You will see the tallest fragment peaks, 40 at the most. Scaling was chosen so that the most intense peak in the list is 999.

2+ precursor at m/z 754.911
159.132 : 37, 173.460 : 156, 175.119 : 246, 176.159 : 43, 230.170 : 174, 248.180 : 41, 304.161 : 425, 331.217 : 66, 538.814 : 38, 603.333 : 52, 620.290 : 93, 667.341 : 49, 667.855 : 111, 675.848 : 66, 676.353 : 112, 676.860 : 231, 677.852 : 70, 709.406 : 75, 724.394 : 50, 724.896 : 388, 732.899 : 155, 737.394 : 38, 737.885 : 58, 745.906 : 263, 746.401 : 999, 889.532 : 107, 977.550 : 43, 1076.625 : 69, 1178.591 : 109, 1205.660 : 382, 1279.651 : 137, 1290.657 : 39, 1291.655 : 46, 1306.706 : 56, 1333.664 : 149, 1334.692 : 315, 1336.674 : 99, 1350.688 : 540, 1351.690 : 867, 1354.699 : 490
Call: (+229.16)-TC(+57.02)EK(+229.16)VEER
Match probability: 99%
Molecular formula: C57[13C]8H111N15[15N]2O21S
Calculated mass: 1507.8070 Da
Intensity explained: 47%
Bonds covered: 6 of 7
Species: Homo sapiens
Neutral mass: 1507.807 Da
Peak labels:
175.119 → y1
304.161 → y2
889.532 → y5
1178.591 → y7
331.217 → b1
620.290 → b3
977.550 → b4
1076.625 → b5
538.814 → b5(2+)
1205.660 → b6
603.333 → b6(2+)
1334.692 → b7
667.855 → b7(2+)
1306.706 → a7
745.906 → prec-H2O(2+)
746.401 → prec-NH3(2+)
230.170 → intact tag

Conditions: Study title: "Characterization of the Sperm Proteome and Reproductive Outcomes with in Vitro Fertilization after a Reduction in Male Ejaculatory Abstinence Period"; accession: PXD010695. The sample derives from Homo sapiens. The peptides come from proteins digested with trypsin. Fragmentation: HCD; instrument: Orbitrap Fusion.